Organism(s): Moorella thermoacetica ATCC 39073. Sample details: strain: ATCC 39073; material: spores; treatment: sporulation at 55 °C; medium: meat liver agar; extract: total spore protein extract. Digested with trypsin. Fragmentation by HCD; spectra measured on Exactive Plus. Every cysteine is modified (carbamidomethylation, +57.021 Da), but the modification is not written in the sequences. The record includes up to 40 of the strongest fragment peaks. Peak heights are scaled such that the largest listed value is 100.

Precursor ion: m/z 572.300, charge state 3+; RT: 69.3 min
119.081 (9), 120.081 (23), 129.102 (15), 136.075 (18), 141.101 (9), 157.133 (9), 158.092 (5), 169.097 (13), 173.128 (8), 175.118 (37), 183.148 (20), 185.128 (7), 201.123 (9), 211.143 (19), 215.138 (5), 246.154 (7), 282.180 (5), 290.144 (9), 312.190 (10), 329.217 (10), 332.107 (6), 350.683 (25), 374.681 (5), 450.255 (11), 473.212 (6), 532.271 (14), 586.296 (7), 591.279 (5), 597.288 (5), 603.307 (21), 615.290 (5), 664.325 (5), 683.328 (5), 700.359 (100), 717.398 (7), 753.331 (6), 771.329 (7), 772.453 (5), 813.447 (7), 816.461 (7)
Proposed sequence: LATDDVSSLLPALEDR (prob. 0.99)
Mods: none
Formula: C73H123N19O28
Monoisotopic mass: 1713.8785 Da
Share of listed intensity explained: 66%
Bond coverage: 8 of 15
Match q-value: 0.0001
Fragment assignments:
141.101 → PA-CO internal
157.133 → a2
158.092 → y1-NH3
169.097 → PA internal
173.128 → SL-CO internal
175.118 → y1
183.148 → LP-CO internal
185.128 → b2
201.123 → SL internal
211.143 → LP internal
282.180 → LPA internal
290.144 → y2
332.107 → TDD internal
350.683 → y6^2
532.271 → y4
597.288 → b6-H2O
603.307 → y5
615.290 → b6
683.328 → y6-NH3
700.359 → y6
813.447 → y7